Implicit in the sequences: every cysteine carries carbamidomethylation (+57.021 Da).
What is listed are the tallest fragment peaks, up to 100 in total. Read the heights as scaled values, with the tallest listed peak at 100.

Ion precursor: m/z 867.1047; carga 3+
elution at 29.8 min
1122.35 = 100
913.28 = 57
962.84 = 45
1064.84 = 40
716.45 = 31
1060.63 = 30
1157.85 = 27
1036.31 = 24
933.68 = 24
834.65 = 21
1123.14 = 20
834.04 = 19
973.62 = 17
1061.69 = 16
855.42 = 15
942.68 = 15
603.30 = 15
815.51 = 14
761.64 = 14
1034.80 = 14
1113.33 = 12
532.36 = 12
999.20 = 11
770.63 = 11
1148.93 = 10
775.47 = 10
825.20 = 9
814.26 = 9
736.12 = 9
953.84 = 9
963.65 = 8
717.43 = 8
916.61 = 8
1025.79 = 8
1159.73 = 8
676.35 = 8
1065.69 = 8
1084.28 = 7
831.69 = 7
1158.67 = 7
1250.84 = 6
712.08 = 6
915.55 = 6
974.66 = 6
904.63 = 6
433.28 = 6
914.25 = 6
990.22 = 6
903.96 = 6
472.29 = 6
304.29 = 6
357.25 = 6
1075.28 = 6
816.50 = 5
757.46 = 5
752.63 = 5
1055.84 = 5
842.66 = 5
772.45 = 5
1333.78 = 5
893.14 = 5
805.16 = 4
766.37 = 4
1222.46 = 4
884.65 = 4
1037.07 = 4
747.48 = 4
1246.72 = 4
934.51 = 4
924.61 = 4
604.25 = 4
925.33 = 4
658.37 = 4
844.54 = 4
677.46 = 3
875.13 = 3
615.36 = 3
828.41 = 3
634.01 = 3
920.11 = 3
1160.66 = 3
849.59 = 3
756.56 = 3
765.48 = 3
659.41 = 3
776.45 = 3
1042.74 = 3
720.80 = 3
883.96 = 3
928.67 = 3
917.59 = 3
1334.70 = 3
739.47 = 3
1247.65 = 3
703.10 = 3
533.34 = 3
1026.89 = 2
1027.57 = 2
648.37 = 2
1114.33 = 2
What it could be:
#1 VGEAN(deam)GFVSAPVHSSVSGTVIAVEER [near certain]
Mods: deamidation on N5 | Chemical formula: C112H179N31O40 | Residues whose order the peaks leave open: G2-E3, S9-V12, E25-R26
Peaks accounted for:
* 304.29 = y_2
* 357.25 = b_4
* 433.28 = y_3
* 472.29 = b_5
* 532.36 = y_4
* 533.34 = y_4 isotope
* 603.30 = y_5
* 604.25 = y_5 isotope
* 634.01 = b_13²⁺
* 676.35 = b_7
* 716.45 = y_6
* 717.43 = y_6 isotope
* 736.12 = y_14²⁺
* 761.64 = b_16-H2O²⁺
* 770.63 = b_16²⁺
* 775.47 = b_8
* 814.26 = b_17²⁺
* 815.51 = y_7
* 816.50 = y_7 isotope
* 825.20 = y_16-H2O²⁺
* 913.28 = y_18²⁺
* 916.61 = y_8
* 917.59 = y_8 isotope
* 933.68 = b_20-H2O²⁺ or b_10
* 942.68 = b_20²⁺
* 962.84 = y_19²⁺
* 973.62 = y_9
* 974.66 = y_9 isotope
* 999.20 = b_21²⁺
* 1025.79 = b_22-H2O²⁺
* 1034.80 = b_22²⁺
* 1036.31 = y_20²⁺
* 1060.63 = y_10
* 1061.69 = y_10 isotope
* 1064.84 = y_21²⁺
* 1113.33 = y_22-H2O²⁺
* 1122.35 = y_22²⁺
* 1148.93 = b_24²⁺ or y_23-H2O²⁺
* 1157.85 = y_23²⁺
* 1159.73 = y_11
* 1160.66 = y_11 isotope
* 1246.72 = y_12
* 1247.65 = y_12 isotope
* 1250.84 = y_25²⁺
* 1333.78 = y_13
* 1334.70 = y_13 isotope

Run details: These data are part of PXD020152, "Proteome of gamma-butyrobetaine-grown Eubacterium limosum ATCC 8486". Source species: Eubacterium limosum. Sample details: strain: ATCC 8486; genome: CP019962.1; material: cells; treatment: gamma-butyrobetaine as growth substrate; dose: 50 mM; medium: defined anaerobic low salt medium. Cleaved with trypsin. Acquisition instrument: Orbitrap Fusion. Fragments were measured at unit resolution, so match them within 0.5 m/z.